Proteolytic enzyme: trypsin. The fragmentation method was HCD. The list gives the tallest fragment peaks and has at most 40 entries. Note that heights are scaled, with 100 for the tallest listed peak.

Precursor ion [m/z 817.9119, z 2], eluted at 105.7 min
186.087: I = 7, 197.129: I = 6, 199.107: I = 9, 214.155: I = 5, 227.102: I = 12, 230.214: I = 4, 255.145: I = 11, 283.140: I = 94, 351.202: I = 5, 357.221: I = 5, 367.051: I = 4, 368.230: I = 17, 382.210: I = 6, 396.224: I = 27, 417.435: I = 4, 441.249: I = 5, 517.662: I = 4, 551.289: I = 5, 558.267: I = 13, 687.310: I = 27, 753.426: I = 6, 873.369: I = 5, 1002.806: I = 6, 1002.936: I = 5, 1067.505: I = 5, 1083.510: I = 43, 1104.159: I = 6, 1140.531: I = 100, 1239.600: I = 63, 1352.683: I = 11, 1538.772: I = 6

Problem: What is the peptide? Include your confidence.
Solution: PGQIVGPIADEGYYR
Match confidence: near certain
Other possibilities: nothing close

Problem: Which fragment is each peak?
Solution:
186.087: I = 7 int(GQ), 197.129: I = 6 ?, 199.107: I = 9 ?, 214.155: I = 5 ?, 227.102: I = 12 ?, 230.214: I = 4 ?, 255.145: I = 11 a3, 283.140: I = 94 b3, 351.202: I = 5 ?, 357.221: I = 5 ?, 367.051: I = 4 ?, 368.230: I = 17 a4, 382.210: I = 6 ?, 396.224: I = 27 b4, 417.435: I = 4 ?, 441.249: I = 5 ?, 517.662: I = 4 ?, 551.289: I = 5 ?, 558.267: I = 13 y4, 687.310: I = 27 y5, 753.426: I = 6 ?, 873.369: I = 5 y7, 1002.806: I = 6 ?, 1002.936: I = 5 ?, 1067.505: I = 5 ?, 1083.510: I = 43 y9, 1104.159: I = 6 ?, 1140.531: I = 100 y10, 1239.600: I = 63 y11, 1352.683: I = 11 y12, 1538.772: I = 6 ?

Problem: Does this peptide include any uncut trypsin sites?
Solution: Zero missed sites.

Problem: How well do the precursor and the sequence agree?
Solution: theoretical_mz=817.9123; error=-0.5 ppm.

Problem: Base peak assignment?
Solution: Identity of m/z 1140.531: y10 - the last 10 residues (GPIADEGYYR), charge 1+.